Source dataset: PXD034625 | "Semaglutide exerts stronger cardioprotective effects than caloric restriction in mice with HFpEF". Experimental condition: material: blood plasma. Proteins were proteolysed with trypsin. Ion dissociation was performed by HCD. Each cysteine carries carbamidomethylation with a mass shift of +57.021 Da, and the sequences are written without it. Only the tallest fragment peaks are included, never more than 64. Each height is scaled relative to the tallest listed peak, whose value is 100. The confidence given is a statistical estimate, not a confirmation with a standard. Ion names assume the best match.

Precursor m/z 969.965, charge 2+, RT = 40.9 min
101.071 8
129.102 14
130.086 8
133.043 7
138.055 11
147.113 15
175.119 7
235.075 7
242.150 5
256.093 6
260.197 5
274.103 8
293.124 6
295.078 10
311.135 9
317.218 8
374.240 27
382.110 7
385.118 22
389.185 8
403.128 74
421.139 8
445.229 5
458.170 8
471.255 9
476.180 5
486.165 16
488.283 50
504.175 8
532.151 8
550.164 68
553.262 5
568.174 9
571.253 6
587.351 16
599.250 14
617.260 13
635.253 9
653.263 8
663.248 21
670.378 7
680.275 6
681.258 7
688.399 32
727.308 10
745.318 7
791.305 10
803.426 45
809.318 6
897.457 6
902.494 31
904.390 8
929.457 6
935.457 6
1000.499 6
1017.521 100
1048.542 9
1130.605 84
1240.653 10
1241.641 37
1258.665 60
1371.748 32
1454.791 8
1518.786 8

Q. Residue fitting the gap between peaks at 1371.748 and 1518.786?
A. The spacing comes out at 147.038. That corresponds to methionine (M) with oxidation, residue mass 147.035.

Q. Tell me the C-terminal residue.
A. Lysine (K).

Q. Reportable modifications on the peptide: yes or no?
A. Yes, as follows: oxidation on M4 and oxidation on M5.

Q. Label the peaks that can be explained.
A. y10+ (1017.521) | y11+ (1130.605) | b4-H2O+ (403.128) | b5-H2O+ (550.164) | y12+ (1258.665) | y5+ (488.283) | y8+ (803.426) | y12-NH3+ (1241.641) | y13+ (1371.748) | y7+ (688.399) | y9+ (902.494) | y4+ (374.240) | b6-H2O+ (663.248) | y6+ (587.351) | y1+ (147.113) | y1-H2O+ (129.102) | b6-CH4SO+ (617.260) | b7-H2O+ (791.305) | int(M[Oxidation]M[Oxidation]) (295.078) | y12-H2O+ (1240.653) | y5-NH3+ (471.255) | b5+ (568.174) | b4+ (421.139) | int(M[Oxidation]LQ) (389.185) | b3+ (274.103) | a6+ (653.263) | y14+ (1518.786) | y1-NH3+ (130.086) | y14-CH4SO+ (1454.791) | b5-CH4SO+ (504.175) | b8-H2O+ (904.390) | imm Q (101.071) | y3+ (317.218) | b7-CH4SO+ (745.318) | b6+ (681.258) | int(SM[Oxidation]) (235.075) | int(SM[Oxidation]M[Oxidation]) (382.110) | b7+ (809.318) | b3-H2O+ (256.093) | y10-NH3+ (1000.499) | y2+ (260.197) | int(LQ) (242.150)

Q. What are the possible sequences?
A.
- EGSM[Oxidation]M[Oxidation]LQIDVDTVNGGLK: secure

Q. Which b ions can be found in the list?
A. b3, b4, b5, b6 and b7.

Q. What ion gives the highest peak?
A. That's y10+ at m/z 1017.521, in other words the last 10 residues (DVDTVNGGLK), charge 1+.

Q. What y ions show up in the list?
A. y1, y2, y3, y4, y5, y6, y7, y8, y9, y10, y11, y12, y13 and y14.